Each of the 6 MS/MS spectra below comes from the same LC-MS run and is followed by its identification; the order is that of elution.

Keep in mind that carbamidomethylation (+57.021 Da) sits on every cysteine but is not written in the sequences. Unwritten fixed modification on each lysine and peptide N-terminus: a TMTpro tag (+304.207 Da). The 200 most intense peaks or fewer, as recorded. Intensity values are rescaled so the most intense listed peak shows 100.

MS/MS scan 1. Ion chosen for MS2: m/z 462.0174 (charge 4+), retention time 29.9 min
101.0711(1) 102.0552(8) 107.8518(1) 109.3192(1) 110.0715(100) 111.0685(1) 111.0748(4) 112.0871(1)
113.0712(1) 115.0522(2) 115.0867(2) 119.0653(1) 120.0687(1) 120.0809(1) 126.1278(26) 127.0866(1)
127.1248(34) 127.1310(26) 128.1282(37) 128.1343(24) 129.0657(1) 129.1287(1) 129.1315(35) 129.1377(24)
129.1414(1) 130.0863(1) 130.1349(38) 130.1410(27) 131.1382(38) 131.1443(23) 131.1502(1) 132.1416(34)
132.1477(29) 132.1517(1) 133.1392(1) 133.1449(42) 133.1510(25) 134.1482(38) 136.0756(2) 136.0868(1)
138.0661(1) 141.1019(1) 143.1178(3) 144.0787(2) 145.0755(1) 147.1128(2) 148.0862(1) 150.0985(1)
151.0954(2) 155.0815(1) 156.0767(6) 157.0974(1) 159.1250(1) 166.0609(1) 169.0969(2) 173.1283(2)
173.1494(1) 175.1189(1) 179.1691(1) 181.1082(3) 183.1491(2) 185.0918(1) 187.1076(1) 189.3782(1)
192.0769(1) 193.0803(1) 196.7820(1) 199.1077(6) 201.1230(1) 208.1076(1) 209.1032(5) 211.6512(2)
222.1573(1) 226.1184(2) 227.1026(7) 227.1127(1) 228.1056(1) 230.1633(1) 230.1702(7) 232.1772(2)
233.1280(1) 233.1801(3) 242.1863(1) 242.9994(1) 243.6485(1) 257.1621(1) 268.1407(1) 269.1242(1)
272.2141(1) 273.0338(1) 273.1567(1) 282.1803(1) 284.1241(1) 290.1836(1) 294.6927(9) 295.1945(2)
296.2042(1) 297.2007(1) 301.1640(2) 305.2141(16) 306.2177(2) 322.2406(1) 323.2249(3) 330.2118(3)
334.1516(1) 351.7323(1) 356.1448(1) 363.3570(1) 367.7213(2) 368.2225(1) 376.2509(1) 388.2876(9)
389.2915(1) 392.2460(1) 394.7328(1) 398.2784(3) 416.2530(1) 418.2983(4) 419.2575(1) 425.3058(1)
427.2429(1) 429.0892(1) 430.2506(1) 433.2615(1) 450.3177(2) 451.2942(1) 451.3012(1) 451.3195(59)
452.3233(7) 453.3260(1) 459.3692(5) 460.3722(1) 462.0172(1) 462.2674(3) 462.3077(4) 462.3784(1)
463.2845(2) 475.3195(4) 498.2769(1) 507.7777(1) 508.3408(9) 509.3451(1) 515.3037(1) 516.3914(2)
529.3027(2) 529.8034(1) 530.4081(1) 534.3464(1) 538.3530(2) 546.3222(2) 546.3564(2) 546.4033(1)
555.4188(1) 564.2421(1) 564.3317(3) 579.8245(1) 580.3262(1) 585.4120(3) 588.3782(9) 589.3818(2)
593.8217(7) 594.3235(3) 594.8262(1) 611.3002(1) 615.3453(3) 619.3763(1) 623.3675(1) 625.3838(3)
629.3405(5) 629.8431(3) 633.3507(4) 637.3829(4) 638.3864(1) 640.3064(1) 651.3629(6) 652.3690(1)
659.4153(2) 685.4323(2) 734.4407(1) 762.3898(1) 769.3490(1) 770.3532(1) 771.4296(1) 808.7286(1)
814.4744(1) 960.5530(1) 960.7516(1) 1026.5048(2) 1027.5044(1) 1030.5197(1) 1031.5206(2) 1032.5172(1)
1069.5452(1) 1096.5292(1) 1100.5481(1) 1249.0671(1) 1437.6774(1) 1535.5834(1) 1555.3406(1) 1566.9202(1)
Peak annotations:
451.3195 → y1
588.3782 → y2
294.6927 → y2^2
659.4153 → y3
330.2118 → y3^2
394.7328 → y4^2
507.7777 → y6^2
418.2983 → b1
475.3195 → b2
546.3564 → b3
351.7323 → b4^2
416.2530 → b5^2
529.3027 → b7^2
593.8217 → b8^2
629.3405 → b9^2
771.4296 → y4-17
685.4323 → b4-17
814.4744 → b5-17
462.0172 → precursor^4
101.0711 → int(GA-28)
129.0657 → int(GA)
181.1082 → int(AH-28)
199.1077 → int(EP-28)
209.1032 → int(AH)
227.1026 → int(EP)
356.1448 → int(EPE)
564.2421 → int(PEEAH)
102.0552 → immonium E
110.0715 → immonium H
112.0871 → immonium R-17
305.2141 → cleaved tag
126.1278 → reporter
127.1248 → reporter
127.1310 → reporter
128.1282 → reporter
128.1343 → reporter
129.1287 → reporter
129.1315 → reporter
129.1377 → reporter
129.1414 → reporter
130.1349 → reporter
130.1410 → reporter
131.1382 → reporter
131.1443 → reporter
131.1502 → reporter
132.1416 → reporter
132.1477 → reporter
132.1517 → reporter
133.1392 → reporter
133.1449 → reporter
133.1510 → reporter
134.1482 → reporter
111.0748 → immonium H iso1
228.1056 → int(EP) iso1
295.1945 → y2^2 iso1
306.2177 → cleaved tag iso1
452.3233 → y1 iso1
453.3260 → y1 iso2
529.8034 → b7^2 iso1
589.3818 → y2 iso1
594.3235 → b8^2 iso1
594.8262 → b8^2 iso2
629.8431 → b9^2 iso1
First choice: IGAREPEEAHK
Confidence in the match: 99%

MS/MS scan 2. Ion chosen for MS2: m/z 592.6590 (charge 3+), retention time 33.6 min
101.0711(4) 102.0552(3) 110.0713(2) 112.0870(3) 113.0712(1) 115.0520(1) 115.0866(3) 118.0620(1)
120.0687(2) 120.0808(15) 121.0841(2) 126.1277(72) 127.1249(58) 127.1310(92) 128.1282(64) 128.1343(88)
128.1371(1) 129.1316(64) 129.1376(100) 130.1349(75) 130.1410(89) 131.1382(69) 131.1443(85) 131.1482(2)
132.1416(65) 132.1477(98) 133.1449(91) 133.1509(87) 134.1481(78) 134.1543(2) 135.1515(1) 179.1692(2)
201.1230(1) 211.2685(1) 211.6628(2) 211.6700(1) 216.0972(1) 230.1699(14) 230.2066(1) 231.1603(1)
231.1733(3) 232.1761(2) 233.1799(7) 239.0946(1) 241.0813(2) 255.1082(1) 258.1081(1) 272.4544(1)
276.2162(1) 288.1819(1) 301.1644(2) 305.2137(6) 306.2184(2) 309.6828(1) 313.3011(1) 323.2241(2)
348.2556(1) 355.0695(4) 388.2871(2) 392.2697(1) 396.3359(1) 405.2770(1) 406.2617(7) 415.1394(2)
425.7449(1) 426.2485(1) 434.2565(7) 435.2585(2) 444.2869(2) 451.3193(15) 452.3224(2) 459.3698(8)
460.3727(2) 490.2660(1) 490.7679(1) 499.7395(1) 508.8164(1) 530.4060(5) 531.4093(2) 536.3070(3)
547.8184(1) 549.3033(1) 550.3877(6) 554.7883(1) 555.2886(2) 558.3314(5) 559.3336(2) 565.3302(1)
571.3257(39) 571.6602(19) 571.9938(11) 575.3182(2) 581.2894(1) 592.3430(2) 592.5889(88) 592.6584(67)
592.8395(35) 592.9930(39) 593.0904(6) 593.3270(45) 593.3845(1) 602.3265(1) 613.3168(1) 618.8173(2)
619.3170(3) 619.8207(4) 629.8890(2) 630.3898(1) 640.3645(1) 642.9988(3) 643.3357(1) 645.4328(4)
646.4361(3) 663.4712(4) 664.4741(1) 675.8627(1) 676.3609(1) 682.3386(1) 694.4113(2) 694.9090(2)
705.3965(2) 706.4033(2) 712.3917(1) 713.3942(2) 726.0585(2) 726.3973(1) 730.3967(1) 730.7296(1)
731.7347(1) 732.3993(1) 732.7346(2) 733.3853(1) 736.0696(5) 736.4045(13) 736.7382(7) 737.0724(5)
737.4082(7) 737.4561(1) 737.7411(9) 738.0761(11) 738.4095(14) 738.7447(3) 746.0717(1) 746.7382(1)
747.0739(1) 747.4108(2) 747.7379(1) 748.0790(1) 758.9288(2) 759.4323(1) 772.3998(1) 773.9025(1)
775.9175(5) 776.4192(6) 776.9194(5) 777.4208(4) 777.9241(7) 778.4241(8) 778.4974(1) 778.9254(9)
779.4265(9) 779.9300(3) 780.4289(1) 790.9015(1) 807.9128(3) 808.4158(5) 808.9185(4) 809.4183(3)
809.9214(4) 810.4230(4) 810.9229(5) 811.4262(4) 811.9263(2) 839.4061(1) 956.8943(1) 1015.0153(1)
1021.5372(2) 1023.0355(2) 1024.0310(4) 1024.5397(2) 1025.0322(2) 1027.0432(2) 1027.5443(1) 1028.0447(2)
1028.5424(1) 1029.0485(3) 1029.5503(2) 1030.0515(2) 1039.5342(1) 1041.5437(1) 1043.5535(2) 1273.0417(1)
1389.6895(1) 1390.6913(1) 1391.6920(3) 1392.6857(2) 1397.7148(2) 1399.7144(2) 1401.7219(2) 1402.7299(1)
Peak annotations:
451.3193 → y1
550.3877 → y2
663.4712 → y3
778.4974 → y4
547.8184 → y6^2
434.2565 → b1
581.2894 → b2
682.3386 → b3
499.7395 → b5^2
406.2617 → a1
571.3257 → precursor-64^3
592.6584 → precursor^3
102.0552 → immonium E
112.0870 → immonium R-17
305.2137 → cleaved tag
126.1277 → reporter
127.1249 → reporter
127.1310 → reporter
128.1282 → reporter
128.1343 → reporter
128.1371 → reporter
129.1316 → reporter
129.1376 → reporter
130.1349 → reporter
130.1410 → reporter
131.1382 → reporter
131.1443 → reporter
131.1482 → reporter
132.1416 → reporter
132.1477 → reporter
133.1449 → reporter
133.1509 → reporter
134.1481 → reporter
134.1543 → reporter
135.1515 → reporter
306.2184 → cleaved tag iso1
435.2585 → b1 iso1
452.3224 → y1 iso1
571.6602 → precursor-64^3 iso1
571.9938 → precursor-64^3 iso2
592.9930 → precursor^3 iso1
593.3270 → precursor^3 iso2
664.4741 → y3 iso1
First choice: EM[Oxidation]TCRDIVK
Confidence in the match: 90%

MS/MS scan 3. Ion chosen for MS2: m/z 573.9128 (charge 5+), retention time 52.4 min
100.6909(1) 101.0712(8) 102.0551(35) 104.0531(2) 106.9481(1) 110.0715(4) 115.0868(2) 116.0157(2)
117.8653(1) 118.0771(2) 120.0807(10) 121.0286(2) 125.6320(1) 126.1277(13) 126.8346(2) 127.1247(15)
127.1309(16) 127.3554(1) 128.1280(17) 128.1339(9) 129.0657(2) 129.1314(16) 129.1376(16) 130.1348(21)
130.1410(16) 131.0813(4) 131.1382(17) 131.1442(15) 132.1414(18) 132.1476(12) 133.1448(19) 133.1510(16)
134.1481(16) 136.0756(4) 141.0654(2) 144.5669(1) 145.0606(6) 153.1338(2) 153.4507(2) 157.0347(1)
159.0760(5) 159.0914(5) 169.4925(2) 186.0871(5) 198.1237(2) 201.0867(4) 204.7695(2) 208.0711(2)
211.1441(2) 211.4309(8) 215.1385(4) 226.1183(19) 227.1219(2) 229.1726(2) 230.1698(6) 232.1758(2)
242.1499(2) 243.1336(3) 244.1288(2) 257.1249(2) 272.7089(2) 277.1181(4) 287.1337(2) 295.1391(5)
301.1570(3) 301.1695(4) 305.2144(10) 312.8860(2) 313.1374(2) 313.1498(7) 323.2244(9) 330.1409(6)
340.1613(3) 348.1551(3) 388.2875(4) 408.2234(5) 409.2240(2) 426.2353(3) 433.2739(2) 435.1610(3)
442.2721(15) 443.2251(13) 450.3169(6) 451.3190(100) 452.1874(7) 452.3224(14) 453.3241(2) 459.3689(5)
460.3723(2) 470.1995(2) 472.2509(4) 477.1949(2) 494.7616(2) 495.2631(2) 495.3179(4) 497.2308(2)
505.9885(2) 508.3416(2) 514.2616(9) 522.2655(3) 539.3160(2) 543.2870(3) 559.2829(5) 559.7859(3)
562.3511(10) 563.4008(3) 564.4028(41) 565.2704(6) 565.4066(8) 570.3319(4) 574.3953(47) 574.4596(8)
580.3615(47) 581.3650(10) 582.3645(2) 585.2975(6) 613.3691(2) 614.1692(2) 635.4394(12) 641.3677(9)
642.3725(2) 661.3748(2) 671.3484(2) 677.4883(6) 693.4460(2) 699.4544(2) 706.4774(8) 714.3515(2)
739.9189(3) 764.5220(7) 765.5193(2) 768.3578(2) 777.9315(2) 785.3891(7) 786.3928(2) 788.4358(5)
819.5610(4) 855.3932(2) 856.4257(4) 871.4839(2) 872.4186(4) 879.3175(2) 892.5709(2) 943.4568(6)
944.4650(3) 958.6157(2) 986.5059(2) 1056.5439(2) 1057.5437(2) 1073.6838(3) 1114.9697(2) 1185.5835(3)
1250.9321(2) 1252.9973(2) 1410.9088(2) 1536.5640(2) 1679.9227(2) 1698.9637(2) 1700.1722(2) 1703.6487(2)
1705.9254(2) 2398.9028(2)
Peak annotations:
451.3190 → y1
580.3615 → y2
693.4460 → y3
442.2721 → b1
570.3319 → b2
641.3677 → b3
788.4358 → b4
494.7616 → b6^2
559.2829 → b7^2
562.3511 → y2-18
613.3691 → a3
330.1409 → int(NQS)
348.1551 → int(AFE)
472.2509 → int(SRID)
477.1949 → int(FEAE)
101.0712 → immonium Q
102.0551 → immonium E
110.0715 → immonium H
120.0807 → immonium F
305.2144 → cleaved tag
126.1277 → reporter
127.1247 → reporter
127.1309 → reporter
128.1280 → reporter
128.1339 → reporter
129.1314 → reporter
129.1376 → reporter
130.1348 → reporter
130.1410 → reporter
131.1382 → reporter
131.1442 → reporter
132.1414 → reporter
132.1476 → reporter
133.1448 → reporter
133.1510 → reporter
134.1481 → reporter
452.3224 → y1 iso1
453.3241 → y1 iso2
495.2631 → b6^2 iso1
559.7859 → b7^2 iso1
581.3650 → y2 iso1
582.3645 → y2 iso2
642.3725 → b3 iso1
First choice: HQAFEAELSANQSRIDALEK
Confidence in the match: 90%

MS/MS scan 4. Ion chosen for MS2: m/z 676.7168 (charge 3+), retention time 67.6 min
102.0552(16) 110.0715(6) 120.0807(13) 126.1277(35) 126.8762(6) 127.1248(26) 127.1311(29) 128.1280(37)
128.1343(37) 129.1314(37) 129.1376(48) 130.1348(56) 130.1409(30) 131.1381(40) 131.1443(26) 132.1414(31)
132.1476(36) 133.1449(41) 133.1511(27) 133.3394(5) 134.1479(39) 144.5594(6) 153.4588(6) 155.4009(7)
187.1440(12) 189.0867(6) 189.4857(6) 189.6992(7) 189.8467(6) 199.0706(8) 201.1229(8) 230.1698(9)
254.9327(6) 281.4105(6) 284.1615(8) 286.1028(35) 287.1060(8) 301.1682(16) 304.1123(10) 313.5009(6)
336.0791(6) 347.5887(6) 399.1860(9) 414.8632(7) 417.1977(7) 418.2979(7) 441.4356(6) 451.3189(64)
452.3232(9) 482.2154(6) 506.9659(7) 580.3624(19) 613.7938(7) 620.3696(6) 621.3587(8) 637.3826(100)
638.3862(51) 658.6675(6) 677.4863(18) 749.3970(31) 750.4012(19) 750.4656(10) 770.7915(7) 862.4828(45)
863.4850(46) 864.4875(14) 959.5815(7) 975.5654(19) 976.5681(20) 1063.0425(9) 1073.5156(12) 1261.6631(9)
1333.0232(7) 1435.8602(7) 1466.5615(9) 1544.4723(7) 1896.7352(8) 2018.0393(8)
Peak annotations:
451.3189 → y1
580.3624 → y2
637.3826 → y3
750.4656 → y4
418.2979 → b1
749.3970 → b4
862.4828 → b5
975.5654 → b6
201.1229 → int(LS)
286.1028 → int(SDT-18)
304.1123 → int(SDT)
417.1977 → int(LSDT)
102.0552 → immonium E
126.1277 → reporter
127.1248 → reporter
127.1311 → reporter
128.1280 → reporter
128.1343 → reporter
129.1314 → reporter
129.1376 → reporter
130.1348 → reporter
130.1409 → reporter
131.1381 → reporter
131.1443 → reporter
132.1414 → reporter
132.1476 → reporter
133.1449 → reporter
133.1511 → reporter
134.1479 → reporter
287.1060 → int(SDT-18) iso1
452.3232 → y1 iso1
638.3862 → y3 iso1
750.4012 → b4 iso1
863.4850 → b5 iso1
864.4875 → b5 iso2
976.5681 → b6 iso1
First choice: ISDEILSDTIGEK
Confidence in the match: 99%

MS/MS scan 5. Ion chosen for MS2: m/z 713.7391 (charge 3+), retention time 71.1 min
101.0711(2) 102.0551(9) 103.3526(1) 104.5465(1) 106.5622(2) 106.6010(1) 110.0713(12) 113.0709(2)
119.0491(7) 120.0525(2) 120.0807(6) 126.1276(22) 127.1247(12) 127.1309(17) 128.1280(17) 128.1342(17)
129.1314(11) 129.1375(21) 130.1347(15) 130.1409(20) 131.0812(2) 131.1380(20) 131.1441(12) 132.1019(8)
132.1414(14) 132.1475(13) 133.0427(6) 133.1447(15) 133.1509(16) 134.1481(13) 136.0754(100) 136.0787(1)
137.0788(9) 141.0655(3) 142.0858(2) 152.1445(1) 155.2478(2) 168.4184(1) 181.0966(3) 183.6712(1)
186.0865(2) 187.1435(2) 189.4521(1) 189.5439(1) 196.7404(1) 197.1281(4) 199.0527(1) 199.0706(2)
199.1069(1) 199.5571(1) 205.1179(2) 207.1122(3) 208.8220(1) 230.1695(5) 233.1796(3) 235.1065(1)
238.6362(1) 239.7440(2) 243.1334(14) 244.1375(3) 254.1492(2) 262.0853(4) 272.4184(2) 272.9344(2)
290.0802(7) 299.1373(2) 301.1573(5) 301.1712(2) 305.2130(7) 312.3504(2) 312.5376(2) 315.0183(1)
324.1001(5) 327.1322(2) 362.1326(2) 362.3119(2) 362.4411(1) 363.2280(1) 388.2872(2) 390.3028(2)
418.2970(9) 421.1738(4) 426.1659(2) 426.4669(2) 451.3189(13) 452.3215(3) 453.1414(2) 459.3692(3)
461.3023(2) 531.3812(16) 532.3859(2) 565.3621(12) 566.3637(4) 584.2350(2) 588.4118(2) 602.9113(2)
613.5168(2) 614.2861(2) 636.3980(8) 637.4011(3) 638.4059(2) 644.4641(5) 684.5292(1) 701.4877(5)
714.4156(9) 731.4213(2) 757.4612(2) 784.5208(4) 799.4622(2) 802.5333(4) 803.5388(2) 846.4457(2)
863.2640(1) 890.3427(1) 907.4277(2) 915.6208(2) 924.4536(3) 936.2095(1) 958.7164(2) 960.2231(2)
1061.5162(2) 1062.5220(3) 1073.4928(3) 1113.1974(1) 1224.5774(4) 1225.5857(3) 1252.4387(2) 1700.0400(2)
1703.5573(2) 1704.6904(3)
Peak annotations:
421.1738 → y3
584.2350 → y4
924.4536 → y7
1061.5162 → y8
1224.5774 → y9
418.2970 → b1
531.3812 → b2
644.4641 → b3
701.4877 → b4
802.5333 → b5
915.6208 → b6
243.1334 → y2-18
907.4277 → y7-17
784.5208 → b5-18
390.3028 → a1
262.0853 → int(CE-28)
290.0802 → int(CE)
324.1001 → int(YC)
453.1414 → int(YCE)
102.0551 → immonium E
110.0713 → immonium H
133.0427 → immonium C(cam)
136.0754 → immonium Y
305.2130 → cleaved tag
126.1276 → reporter
127.1247 → reporter
127.1309 → reporter
128.1280 → reporter
128.1342 → reporter
129.1314 → reporter
129.1375 → reporter
130.1347 → reporter
130.1409 → reporter
131.1380 → reporter
131.1441 → reporter
132.1414 → reporter
132.1475 → reporter
133.1447 → reporter
133.1509 → reporter
134.1481 → reporter
137.0788 → immonium Y iso1
244.1375 → y2-18 iso1
532.3859 → b2 iso1
803.5388 → b5 iso1
1225.5857 → y9 iso1
First choice: LLIGTLYHRALYCEL
Confidence in the match: 99%

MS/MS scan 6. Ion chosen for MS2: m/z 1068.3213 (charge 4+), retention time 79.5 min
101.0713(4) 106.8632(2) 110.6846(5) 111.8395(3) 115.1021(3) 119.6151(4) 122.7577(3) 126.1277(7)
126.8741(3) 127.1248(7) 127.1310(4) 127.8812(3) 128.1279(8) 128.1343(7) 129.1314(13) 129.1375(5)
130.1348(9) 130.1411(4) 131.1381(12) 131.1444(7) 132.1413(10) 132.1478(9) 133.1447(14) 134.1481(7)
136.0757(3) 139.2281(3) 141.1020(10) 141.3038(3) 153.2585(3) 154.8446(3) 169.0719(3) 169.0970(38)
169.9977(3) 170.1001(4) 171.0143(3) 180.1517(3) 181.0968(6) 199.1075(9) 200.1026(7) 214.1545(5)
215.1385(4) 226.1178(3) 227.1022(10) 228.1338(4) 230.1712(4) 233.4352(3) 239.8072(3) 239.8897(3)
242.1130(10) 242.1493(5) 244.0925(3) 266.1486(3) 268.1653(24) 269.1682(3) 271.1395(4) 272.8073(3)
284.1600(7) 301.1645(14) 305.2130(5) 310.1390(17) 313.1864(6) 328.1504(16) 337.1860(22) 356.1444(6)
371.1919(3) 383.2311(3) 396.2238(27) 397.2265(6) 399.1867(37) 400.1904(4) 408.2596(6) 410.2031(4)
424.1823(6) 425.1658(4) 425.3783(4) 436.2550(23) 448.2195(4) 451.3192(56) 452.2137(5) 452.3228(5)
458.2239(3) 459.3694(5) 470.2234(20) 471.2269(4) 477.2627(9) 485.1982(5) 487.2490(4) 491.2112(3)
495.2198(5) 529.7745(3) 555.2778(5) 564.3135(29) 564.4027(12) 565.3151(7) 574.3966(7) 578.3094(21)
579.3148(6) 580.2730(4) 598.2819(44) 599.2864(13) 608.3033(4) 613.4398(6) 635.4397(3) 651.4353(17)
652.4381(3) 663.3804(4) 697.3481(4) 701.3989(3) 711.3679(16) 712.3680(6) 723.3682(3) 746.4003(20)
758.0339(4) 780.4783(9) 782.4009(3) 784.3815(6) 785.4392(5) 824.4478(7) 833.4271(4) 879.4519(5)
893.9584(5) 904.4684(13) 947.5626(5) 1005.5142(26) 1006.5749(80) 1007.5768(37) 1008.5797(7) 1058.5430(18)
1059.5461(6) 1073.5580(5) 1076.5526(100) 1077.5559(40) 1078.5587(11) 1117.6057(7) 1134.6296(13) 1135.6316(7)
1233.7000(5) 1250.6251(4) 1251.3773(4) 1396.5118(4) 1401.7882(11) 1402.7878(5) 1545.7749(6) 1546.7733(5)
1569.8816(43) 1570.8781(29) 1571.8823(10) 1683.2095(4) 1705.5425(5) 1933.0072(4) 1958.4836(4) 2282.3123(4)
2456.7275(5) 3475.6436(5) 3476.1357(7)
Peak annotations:
451.3192 → y1
564.4027 → y2
651.4353 → y3
780.4783 → y4
1006.5749 → y6
1134.6296 → y7
1233.7000 → y8
1401.7882 → y10
701.3989 → y10^2
1569.8816 → y12
785.4392 → y12^2
477.2627 → b2
578.3094 → b3
746.4003 → b5
833.4271 → b6
904.4684 → b7
1005.5142 → b8
1076.5526 → b9
1545.7749 → b14
1117.6057 → y7-17
1058.5430 → b9-18
141.1020 → int(PA-28)
169.0970 → int(PA)
181.0968 → int(TP-18)
199.1075 → int(TP)
200.1026 → int(AQ)
214.1545 → int(QI-28)
215.1385 → int(TL)
226.1178 → int(QP)
227.1022 → int(PE)
228.1338 → int(VQ)
242.1493 → int(QI)
244.0925 → int(AGD)
266.1486 → int(PAP)
268.1653 → int(VPA)
271.1395 → int(AAQ)
284.1600 → int(SVP)
310.1390 → int(PTE-18)
313.1864 → int(AQI)
328.1504 → int(PTE)
337.1860 → int(PAPA)
356.1444 → int(PEE)
371.1919 → int(TAPT)
396.2238 → int(PAVQ)
399.1867 → int(APTE)
436.2550 → int(PAPAV)
470.2234 → int(PTEAA)
564.3135 → int(PAPAVQ)
598.2819 → int(PTEAAQ)
101.0713 → immonium Q
305.2130 → cleaved tag
126.1277 → reporter
127.1248 → reporter
127.1310 → reporter
128.1279 → reporter
128.1343 → reporter
129.1314 → reporter
129.1375 → reporter
130.1348 → reporter
130.1411 → reporter
131.1381 → reporter
131.1444 → reporter
132.1413 → reporter
132.1478 → reporter
133.1447 → reporter
134.1481 → reporter
170.1001 → int(PA) iso1
269.1682 → int(VPA) iso1
397.2265 → int(PAVQ) iso1
400.1904 → int(APTE) iso1
452.3228 → y1 iso1
471.2269 → int(PTEAA) iso1
565.3151 → int(PAPAVQ) iso1
579.3148 → b3 iso1
599.2864 → int(PTEAAQ) iso1
652.4381 → y3 iso1
1007.5768 → y6 iso1
1008.5797 → y6 iso2
1059.5461 → b9-18 iso1
1077.5559 → b9 iso1
1078.5587 → b9 iso2
1135.6316 → y7 iso1
1402.7878 → y10 iso1
1546.7733 → b14 iso1
1570.8781 → y12 iso1
1571.8823 → y12 iso2
First choice: GDTPASATAPTEAAQIISAAGDTLSVPAPAVQPEESLK
Confidence in the match: 90%

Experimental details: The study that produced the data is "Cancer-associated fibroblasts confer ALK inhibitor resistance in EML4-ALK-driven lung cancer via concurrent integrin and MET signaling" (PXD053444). The biological source of the sample is Homo sapiens. The sample: run type: fraction series; extract: whole proteome (no phospho-enrichment); tmt channels: vehicle (DMSO) or ALK inhibitor (AL1), monoculture or coculture with fibroblasts, 4 replicates each; fraction: 11. Protein cleavage by trypsin. Instrument: Q Exactive; fragmentation: HCD.